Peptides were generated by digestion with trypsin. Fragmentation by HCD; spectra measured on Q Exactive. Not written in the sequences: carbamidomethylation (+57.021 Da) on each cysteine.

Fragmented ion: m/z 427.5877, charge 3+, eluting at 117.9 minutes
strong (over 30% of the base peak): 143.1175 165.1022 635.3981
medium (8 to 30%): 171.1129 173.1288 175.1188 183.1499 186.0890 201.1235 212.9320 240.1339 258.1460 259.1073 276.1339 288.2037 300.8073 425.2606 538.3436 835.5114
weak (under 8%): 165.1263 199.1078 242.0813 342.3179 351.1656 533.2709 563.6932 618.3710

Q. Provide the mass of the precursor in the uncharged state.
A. Result 1279.741 Da; calc: (m/z − 1.00728) × 3.

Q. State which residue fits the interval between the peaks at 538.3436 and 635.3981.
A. Difference 97.0545, in line with proline (P) (residue mass 97.0528).

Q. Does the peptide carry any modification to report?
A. No, none.

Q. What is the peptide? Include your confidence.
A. FQGLSLPIHLR
Conf.: 0.99
Other candidates: -

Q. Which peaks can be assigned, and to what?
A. 175.1188 -> y1 | 288.2037 -> y2 | 425.2606 -> y3 | 538.3436 -> y4 | 635.3981 -> y5 | 835.5114 -> y7 | 276.1339 -> b2 | 533.2709 -> b5 | 618.3710 -> y5-NH3 | 259.1073 -> b2-NH3 | 143.1175 -> internal-GL-CO | 171.1129 -> internal-GL | 173.1288 -> internal-LS-CO | 186.0890 -> internal-QG | 201.1235 -> internal-LS | 240.1339 -> internal-GLS-H2O | 258.1460 -> internal-GLS